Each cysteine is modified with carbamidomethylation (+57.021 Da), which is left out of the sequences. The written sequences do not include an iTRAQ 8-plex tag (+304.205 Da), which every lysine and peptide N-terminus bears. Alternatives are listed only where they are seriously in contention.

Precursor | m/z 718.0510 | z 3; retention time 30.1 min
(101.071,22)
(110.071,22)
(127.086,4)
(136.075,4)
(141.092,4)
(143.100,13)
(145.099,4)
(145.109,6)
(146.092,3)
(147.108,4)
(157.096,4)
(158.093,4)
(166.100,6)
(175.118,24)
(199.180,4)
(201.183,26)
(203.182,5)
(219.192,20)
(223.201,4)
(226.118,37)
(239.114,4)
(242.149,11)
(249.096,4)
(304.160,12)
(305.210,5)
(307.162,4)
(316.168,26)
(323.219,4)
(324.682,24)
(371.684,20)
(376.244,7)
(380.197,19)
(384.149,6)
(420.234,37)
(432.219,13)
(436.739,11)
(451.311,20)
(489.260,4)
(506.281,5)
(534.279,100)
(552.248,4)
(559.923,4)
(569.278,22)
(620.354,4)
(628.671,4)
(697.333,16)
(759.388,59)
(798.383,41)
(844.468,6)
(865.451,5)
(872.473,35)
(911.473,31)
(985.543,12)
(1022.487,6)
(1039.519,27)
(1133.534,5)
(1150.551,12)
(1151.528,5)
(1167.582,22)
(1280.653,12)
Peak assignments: 534.279 is b2, 759.388 is b4, 798.383 is y6, 420.234 is b1, 226.118 is int. PQ, 872.473 is b5, 911.473 is y7, 1039.519 is y8, 175.118 is y1, 1167.582 is y9, 110.071 is imm(H), 101.071 is imm(Q), 569.278 is y4, 697.333 is y5, 432.219 is y3, 304.160 is y2, 1280.653 is y10, 985.543 is b6, 1150.551 is y9-NH3, 242.149 is int. QL, 1022.487 is y8-NH3, 305.210 is cleaved tag, 506.281 is a2, 158.093 is y1-NH3, 552.248 is y4-NH3
Assignment: DNPQLLQQITQHQER
Confidence in the match: 99%
Alternatives: n/a
Modifications: only the fixed ones
Intensity explained: 67%
Cleavages seen: 13 of 14
From protein: Calreticulin (A0A3T0QHM0)
Position in protein: 1120-1134
Measured neutral mass: 2151.131 Da

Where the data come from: Digested with trypsin. The mass spectrometer was Q Exactive.